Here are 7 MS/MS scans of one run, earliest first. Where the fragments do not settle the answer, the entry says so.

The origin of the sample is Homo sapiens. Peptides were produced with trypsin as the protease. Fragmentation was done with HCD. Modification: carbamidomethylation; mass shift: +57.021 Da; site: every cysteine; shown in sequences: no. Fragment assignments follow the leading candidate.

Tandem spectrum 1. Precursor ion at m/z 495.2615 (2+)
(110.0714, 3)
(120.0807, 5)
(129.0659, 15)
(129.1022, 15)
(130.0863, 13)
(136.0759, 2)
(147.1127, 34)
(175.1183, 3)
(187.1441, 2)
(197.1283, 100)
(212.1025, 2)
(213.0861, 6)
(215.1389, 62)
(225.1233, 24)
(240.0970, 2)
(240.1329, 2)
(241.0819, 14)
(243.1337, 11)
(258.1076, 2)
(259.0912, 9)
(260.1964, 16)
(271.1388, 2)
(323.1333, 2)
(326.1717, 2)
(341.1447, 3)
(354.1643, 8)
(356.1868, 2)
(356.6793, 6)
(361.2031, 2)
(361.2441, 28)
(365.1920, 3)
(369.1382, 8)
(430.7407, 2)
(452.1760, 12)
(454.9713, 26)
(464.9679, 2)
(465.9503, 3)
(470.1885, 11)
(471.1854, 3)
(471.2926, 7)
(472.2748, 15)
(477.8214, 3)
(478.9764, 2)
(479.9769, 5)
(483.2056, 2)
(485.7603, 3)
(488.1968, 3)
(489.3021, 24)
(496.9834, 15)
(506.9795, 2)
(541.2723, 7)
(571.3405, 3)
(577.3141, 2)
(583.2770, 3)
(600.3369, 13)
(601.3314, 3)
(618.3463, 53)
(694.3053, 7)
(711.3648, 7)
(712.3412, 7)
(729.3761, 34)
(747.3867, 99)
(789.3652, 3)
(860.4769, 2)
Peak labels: 147.1127 y1 +K; 260.1964 y2 +I; 361.2441 y3 +T; 489.3021 y4 +Q; 618.3463 y5 +E; 747.3867 y6 +E; 860.4769 y7 +I; 430.7407 y7 2+; 243.1337 b2 +Q[+0.9840]I; 129.1022 y1-H2O; 130.0863 y1-NH3; 471.2926 y4-H2O; 472.2748 y4-NH3; 600.3369 y5-H2O; 729.3761 y6-H2O; 365.1920 y6-H2O 2+; 225.1233 b2-H2O; 354.1643 b3-H2O; 483.2056 b4-H2O; 215.1389 a2; 240.0970 int. EQ-H2O; 241.0819 int. EE-H2O; 258.1076 int. EQ; 259.0912 int. EE; 488.1968 int. EEQT
Hits:
- Q[+0.9840]IEEQTIK: very strong, 99%

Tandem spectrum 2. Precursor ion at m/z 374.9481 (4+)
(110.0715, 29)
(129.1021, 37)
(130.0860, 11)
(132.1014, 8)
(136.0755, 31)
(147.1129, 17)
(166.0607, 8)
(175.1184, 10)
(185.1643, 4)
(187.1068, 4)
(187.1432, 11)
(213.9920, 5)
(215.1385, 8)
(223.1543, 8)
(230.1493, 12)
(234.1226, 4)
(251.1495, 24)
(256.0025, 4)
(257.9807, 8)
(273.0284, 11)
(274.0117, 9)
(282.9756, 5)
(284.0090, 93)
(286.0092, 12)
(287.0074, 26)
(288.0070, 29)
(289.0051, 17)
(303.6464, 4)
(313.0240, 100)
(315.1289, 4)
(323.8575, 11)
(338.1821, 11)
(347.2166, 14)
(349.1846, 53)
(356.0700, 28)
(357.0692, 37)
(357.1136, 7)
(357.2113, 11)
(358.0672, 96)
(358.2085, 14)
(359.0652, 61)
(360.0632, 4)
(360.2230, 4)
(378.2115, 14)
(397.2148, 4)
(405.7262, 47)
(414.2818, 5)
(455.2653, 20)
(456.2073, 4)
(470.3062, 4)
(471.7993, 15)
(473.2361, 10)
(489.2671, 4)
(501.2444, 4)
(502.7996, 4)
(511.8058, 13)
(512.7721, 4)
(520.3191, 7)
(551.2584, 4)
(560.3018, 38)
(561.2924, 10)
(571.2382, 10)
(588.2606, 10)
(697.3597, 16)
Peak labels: 147.1129 y1 +K; 360.2230 y3 +NV; 489.2671 y4 +E; 560.3018 y5 +A; 697.3597 y6 +H; 349.1846 y6 2+; 405.7262 y7 2+ +L; 455.2653 y8 2+ +V; 512.7721 y9 2+ +D; 230.1493 b2 +KT; 358.2085 b3 +Q; 473.2361 b4 +N[+0.9840]; 588.2606 b5 +D; 129.1021 y1-H2O; 130.0860 y1-NH3; 397.2148 y7-NH3 2+; 456.2073 b4-NH3; 571.2382 b5-NH3; 315.1289 int. AEN; 110.0715 immonium H
Hits:
- KTQN[+0.9840]DVLHAENVK: strong, 90%
- KTQ[+0.9840]NDVLHAENVK: very weak, 10%

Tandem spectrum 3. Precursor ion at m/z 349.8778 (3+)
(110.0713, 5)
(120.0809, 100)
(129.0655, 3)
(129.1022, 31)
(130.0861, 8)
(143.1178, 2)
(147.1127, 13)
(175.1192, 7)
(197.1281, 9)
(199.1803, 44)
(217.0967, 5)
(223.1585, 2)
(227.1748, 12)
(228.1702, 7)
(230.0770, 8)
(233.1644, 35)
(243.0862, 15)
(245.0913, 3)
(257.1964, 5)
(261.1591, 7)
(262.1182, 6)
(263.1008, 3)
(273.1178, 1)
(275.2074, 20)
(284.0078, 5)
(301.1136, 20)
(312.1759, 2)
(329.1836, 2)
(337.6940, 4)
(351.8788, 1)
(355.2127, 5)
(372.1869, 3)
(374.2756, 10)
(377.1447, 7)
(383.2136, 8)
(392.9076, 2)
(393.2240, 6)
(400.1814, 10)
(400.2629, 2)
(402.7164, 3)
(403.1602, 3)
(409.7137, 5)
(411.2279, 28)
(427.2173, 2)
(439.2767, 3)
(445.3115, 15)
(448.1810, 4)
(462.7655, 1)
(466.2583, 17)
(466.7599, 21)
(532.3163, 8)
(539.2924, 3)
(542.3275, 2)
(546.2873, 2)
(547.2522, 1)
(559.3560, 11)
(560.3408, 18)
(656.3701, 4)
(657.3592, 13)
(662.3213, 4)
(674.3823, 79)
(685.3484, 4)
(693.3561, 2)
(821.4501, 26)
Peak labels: 147.1127 y1 +K; 275.2074 y2 +K; 374.2756 y3 +V; 445.3115 y4 +A; 223.1585 y4 2+; 560.3408 y5 +N[+0.9840]; 674.3823 y6 +N; 337.6940 y6 2+; 821.4501 y7 +F; 411.2279 y7 2+; 227.1748 b2 +IL; 129.1022 y1-H2O; 130.0861 y1-NH3; 257.1964 y2-H2O; 657.3592 y6-NH3; 329.1836 y6-NH3 2+; 402.7164 y7-NH3 2+; 199.1803 a2; 228.1702 int. VK; 230.0770 int. NN[+0.9840]; 233.1644 int. LF-CO; 261.1591 int. LF; 262.1182 int. FN; 301.1136 int. NN[+0.9840]A; 377.1447 int. FNN[+0.9840]; 400.1814 int. NN[+0.9840]AV; 448.1810 int. FNN[+0.9840]A; 120.0809 immonium F
Hits:
- ILFNN[+0.9840]AVKK: moderate, 65%
- ILFN[+0.9840]NAVKK: very weak, 35%

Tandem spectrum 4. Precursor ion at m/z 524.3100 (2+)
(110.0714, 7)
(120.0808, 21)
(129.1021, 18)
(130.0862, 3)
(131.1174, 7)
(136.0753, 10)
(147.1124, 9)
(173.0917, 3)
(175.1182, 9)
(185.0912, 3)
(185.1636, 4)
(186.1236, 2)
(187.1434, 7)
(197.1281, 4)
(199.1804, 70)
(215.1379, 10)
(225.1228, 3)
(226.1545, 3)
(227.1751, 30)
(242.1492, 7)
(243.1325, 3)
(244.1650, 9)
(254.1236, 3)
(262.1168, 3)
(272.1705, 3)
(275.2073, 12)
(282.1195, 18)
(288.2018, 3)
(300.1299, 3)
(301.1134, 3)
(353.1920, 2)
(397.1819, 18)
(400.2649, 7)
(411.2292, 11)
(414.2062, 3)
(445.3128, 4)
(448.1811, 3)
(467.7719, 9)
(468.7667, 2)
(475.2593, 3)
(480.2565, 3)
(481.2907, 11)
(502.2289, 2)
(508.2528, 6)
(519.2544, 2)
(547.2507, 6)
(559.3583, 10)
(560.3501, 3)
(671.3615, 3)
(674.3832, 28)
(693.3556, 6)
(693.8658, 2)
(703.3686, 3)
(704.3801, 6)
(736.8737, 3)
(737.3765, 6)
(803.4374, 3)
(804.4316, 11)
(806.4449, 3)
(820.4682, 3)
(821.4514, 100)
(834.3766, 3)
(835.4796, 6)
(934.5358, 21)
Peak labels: 147.1124 y1 +K; 275.2073 y2 +K; 445.3128 y4 +AV; 559.3583 y5 +N; 674.3832 y6 +N[+0.9840]; 821.4514 y7 +F; 411.2292 y7 2+; 934.5358 y8 +L; 467.7719 y8 2+; 227.1751 b2 +IL; 129.1021 y1-H2O; 130.0862 y1-NH3; 804.4316 y7-NH3; 199.1804 a2; 301.1134 int. N[+0.9840]NA; 448.1811 int. FN[+0.9840]NA; 120.0808 immonium F
Hits:
- ILFN[+0.9840]NAVKK: moderate, 70%
- ILFNN[+0.9840]AVKK: very weak, 20%

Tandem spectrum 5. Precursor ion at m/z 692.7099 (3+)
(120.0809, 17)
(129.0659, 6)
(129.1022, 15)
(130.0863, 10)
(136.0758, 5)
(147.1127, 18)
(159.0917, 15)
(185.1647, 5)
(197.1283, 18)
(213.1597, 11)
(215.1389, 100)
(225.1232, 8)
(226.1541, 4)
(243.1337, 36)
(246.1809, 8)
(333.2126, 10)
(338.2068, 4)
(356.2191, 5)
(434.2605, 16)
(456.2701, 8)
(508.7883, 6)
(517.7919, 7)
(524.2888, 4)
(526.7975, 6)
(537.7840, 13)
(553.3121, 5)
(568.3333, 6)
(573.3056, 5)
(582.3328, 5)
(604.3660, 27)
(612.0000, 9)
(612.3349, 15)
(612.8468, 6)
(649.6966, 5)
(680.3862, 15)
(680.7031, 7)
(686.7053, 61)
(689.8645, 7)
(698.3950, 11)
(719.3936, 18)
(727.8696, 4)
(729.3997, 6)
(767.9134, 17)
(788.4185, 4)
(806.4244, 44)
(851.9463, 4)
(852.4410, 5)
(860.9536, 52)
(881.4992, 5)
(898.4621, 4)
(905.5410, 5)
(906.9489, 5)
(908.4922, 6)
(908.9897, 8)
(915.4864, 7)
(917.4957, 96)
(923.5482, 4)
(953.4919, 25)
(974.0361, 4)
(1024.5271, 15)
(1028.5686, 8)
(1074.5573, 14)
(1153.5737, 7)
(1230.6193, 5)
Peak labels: 147.1127 y1 +K; 246.1809 y2 +V; 333.2126 y3 +S; 434.2605 y4 +T; 604.3660 y6 +GI; 719.3936 y7 +D; 806.4244 y8 +S; 953.4919 y9 +F; 1024.5271 y10 +A; 1153.5737 y11 +E; 689.8645 y13 2+ +PK; 767.9134 y14 2+ +R; 860.9536 y15 2+ +W; 917.4957 y16 2+ +L; 612.0000 y16 3+; 974.0361 y17 2+ +I; 649.6966 y17 3+; 243.1337 b2 +EI; 356.2191 b3 +L; 698.3950 b5 +WR; 923.5482 b7 +PK; 526.7975 b8 2+ +E; 129.1022 y1-H2O; 130.0863 y1-NH3; 788.4185 y8-H2O; 851.9463 y15-H2O 2+; 852.4410 y15-NH3 2+; 908.4922 y16-H2O 2+; 908.9897 y16-NH3 2+; 225.1232 b2-H2O; 338.2068 b3-H2O; 524.2888 b4-H2O; 680.3862 b5-H2O; 905.5410 b7-H2O; 517.7919 b8-H2O 2+; 553.3121 b9-H2O 2+; 727.8696 b12-H2O 2+; 215.1389 a2; 686.7053 prec-H2O 3+; 226.1541 int. PK; 456.2701 int. LWR; 568.3333 int. WRPK; 573.3056 int. PKEAF; 120.0809 immonium F; 159.0917 immonium W; 612.3349 y16 3+ 13C
Hits:
- EILWRPKEAFSDGITSVK: very strong, 99%

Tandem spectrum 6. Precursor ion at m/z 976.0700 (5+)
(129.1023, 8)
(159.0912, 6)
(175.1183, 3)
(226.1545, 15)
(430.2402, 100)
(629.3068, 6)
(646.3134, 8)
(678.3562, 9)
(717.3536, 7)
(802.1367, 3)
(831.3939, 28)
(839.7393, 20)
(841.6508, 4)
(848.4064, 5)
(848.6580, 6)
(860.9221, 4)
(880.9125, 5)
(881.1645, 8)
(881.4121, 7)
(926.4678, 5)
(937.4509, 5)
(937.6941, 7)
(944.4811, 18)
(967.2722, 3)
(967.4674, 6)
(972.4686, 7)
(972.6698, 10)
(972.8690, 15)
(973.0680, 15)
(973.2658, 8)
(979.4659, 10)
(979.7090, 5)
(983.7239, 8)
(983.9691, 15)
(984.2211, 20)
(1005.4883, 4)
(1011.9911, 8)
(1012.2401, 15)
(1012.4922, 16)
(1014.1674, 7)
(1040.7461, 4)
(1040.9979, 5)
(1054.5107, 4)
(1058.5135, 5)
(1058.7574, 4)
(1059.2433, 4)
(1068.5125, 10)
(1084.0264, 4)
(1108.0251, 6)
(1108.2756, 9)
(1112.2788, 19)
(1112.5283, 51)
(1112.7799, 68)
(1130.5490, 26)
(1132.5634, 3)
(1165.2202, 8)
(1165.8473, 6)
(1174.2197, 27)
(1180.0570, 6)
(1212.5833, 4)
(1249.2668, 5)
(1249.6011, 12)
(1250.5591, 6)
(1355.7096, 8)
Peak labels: 175.1183 y1 +R; 430.2402 y4 +PSA; 646.3134 y6 +TD; 717.3536 y7 +A; 831.3939 y8 +N; 944.4811 y9 +I; 1130.5490 y10 +W; 1355.7096 y12 +PK; 678.3562 y12 2+; 1180.0570 y19 2+; 1249.6011 b29 3+; 926.4678 y9-H2O; 1112.5283 y10-H2O; 972.4686 prec-H2O 5+; 972.6698 prec-NH3 5+; 226.1545 int. PK; 159.0912 immonium W; 972.8690 prec-NH3 5+ 13C; 973.0680 prec-NH3 5+ 13C2; 973.2658 prec-NH3 5+ 13C3
Hits:
- TKEGYYYRQ[+0.9840]VFERHYPGRADWLSHYWMPKWINATDPSAR: very weak, 30%
- TKEGYYYRQVFERHYPGRADWLSHYWMPKWINATDPSAR as its M+1 isotope: very weak, 30%
- another sequence or form: weak, 40%

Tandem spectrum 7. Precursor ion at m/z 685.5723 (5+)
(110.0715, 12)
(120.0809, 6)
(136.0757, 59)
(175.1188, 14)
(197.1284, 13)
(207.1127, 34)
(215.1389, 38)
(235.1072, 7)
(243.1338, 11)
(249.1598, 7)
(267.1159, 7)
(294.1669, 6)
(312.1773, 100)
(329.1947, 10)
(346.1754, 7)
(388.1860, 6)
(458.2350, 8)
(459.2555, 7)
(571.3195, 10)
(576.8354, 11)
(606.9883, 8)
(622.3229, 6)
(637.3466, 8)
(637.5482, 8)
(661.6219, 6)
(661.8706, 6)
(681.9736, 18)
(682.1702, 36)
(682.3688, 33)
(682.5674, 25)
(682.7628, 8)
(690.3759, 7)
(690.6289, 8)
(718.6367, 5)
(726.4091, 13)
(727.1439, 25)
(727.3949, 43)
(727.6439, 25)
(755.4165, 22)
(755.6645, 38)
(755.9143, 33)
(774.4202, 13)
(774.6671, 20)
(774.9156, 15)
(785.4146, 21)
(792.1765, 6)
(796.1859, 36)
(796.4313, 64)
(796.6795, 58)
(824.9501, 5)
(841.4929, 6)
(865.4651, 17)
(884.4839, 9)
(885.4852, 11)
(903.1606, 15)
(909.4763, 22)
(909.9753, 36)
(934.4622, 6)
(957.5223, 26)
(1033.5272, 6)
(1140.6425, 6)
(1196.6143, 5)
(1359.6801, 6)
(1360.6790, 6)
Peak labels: 175.1188 y1 +R; 312.1773 y2 +H; 576.8354 y9 2+; 726.4091 y12 2+ +GLE; 243.1338 b2 +EL; 294.1669 y2-H2O; 865.4651 y7-H2O; 388.1860 b3-H2O; 909.4763 b16-H2O 2+; 909.9753 b16-NH3 2+; 215.1389 a2; 681.9736 prec-H2O 5+; 682.1702 prec-NH3 5+; 110.0715 immonium H; 120.0809 immonium F; 136.0757 immonium Y; 682.3688 prec-NH3 5+ 13C; 682.5674 prec-NH3 5+ 13C2; 682.7628 prec-NH3 5+ 13C3
Hits:
- ELYLFDVLRADRTTAAHGLELRVPFLDHR: weak, 60%
- another sequence or form: weak, 40%